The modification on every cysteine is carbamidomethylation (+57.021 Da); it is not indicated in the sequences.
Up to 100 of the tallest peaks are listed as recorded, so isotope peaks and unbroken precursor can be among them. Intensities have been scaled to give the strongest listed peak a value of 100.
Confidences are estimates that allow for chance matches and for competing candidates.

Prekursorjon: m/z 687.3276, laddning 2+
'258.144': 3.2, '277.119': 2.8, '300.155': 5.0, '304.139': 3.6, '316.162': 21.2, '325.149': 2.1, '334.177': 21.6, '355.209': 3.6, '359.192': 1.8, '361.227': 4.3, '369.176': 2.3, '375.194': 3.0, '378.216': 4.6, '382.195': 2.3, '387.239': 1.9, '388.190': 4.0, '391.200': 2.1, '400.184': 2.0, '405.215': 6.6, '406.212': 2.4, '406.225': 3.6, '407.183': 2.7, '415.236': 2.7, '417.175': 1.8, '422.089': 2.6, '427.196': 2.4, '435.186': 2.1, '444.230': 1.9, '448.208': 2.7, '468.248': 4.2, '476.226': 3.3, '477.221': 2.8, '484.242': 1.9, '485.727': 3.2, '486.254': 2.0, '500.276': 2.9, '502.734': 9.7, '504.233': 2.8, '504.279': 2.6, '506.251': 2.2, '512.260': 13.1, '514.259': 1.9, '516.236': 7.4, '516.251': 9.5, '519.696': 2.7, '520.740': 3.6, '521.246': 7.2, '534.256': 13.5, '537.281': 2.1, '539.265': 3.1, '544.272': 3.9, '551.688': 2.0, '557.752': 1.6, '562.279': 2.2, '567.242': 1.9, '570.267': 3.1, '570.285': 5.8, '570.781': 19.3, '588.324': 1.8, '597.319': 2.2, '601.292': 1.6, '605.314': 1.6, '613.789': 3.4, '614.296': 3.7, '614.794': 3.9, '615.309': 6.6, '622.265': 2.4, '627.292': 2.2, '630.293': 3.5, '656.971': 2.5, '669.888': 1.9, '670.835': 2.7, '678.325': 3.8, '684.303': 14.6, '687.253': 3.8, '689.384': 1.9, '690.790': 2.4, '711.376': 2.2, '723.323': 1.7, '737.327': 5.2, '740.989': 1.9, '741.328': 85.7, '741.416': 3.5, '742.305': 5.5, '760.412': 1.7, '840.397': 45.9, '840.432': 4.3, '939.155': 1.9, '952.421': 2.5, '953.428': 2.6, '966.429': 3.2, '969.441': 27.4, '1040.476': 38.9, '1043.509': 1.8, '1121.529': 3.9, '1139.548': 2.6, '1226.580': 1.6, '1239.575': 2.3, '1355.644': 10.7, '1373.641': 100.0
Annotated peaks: 258.144 int. SVA | 300.155 int. VAE | 316.162 b3-18 | 334.177 b3 | 375.194 y3 | 405.215 b4 | 476.226 y9-18^2 | 512.260 y4 | 516.251 b5-18 | 520.740 y10^2 | 534.256 b5 | 570.267 y11^2 | 613.789 y12^2 | 614.296 y12^2+i | 614.794 y12^2+2i | 615.309 b6-18 | 627.292 y5 | 678.325 prec-18^2 | 684.303 y6 | 723.323 y7-18 | 741.328 y7 | 840.397 y8 | 952.421 y9-17 | 953.428 y9-17+i | 969.441 y9 | 1040.476 y10 | 1121.529 y11-18 | 1139.548 y11 | 1226.580 y12 | 1373.641 prec
Candidate sequences:
1) FSVAEVGGDHAER - 99%
Modified residues: none; Elemental formula: C58H88N18O21; Monoisotopic mass: 1372.6371 Da; Explained intensity: 67%; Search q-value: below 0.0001; Protein's organism: Caulobacter vibrioides; Order not shown by the fragments: A11-R13

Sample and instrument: Material from Caulobacter vibrioides NA1000 was analysed. Experimental condition: strain: NA1000; medium: PYE. Peptides were produced with trypsin as the protease. The mass spectrometer used for acquisition was timsTOF Pro.